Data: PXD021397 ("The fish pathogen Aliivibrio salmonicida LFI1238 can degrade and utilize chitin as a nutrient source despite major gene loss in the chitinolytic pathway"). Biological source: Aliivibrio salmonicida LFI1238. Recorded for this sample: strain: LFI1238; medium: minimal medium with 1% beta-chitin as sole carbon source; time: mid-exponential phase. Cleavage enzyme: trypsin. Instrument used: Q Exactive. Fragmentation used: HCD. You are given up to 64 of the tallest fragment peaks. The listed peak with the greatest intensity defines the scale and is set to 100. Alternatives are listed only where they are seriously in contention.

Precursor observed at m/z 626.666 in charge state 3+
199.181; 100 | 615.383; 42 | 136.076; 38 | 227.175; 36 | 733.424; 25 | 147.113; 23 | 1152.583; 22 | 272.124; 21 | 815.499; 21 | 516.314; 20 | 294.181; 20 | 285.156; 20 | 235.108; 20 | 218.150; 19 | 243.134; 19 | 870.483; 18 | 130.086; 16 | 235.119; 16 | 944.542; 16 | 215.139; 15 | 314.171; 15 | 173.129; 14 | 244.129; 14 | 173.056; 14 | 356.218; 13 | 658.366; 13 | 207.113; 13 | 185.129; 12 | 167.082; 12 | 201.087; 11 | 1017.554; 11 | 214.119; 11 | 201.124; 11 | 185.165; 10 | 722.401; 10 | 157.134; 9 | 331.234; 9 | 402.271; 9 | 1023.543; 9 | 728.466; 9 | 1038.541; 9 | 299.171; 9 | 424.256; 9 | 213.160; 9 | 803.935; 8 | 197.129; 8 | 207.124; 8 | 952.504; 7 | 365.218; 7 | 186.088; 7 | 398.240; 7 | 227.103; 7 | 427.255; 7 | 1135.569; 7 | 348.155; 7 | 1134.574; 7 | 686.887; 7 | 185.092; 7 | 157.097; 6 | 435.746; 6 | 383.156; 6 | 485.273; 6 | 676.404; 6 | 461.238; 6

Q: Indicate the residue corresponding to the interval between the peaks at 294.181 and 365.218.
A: Here the gap is 71.037, a match for alanine (A) with its residue mass of 71.037.

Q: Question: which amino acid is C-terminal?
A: Lysine (K).

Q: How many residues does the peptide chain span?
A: The peptide has 17 residues.

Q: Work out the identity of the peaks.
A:
| m/z | ion |
|---|---|
| 130.086 | y1-NH3 |
| 136.076 | immonium Y |
| 147.113 | y1 |
| 173.056 | b2 |
| 244.129 | a3 |
| 272.124 | b3 |
| 294.181 | y2 |
| 314.171 | int(ALE) |
| 365.218 | y3 |
| 435.746 | y8 2+ |
| 676.404 | y6 |
| 686.887 | y12 2+ |
| 722.401 | y13 2+ |
| 733.424 | y7 |
| 803.935 | y14 2+ |
| 870.483 | y8 |
| 1017.554 | y9 |

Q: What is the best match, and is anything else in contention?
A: DGVYALELFHGPTLAFK, 99%
Probably co-isolated: IIEAFFPHPVLNPSESLVNAIAK, charge 4, m/z 627.35; its peaks: y2 218.150, b2 227.175, y3 331.234, b3 356.218, y4 402.271, b4 427.255, y5 516.314, y6 615.383, y7 728.466, y8 815.499, y9 944.542